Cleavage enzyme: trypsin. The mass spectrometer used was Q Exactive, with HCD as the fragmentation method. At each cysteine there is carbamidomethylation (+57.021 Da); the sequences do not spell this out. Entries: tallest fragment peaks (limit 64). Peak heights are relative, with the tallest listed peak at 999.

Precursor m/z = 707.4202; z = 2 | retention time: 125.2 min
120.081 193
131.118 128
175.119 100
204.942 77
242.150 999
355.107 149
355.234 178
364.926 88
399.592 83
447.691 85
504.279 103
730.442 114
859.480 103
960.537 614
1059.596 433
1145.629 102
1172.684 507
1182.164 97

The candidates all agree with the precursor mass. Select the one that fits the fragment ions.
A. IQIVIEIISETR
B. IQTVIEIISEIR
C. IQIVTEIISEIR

Result: C, IQIVTEIISEIR.

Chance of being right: 99%
Peak labels: 175.12 -> y_1 | 504.28 -> y_4 | 730.44 -> y_6 | 859.48 -> y_7 | 960.54 -> y_8 | 1059.60 -> y_9 | 1172.68 -> y_10 | 242.15 -> b_2 | 355.23 -> b_3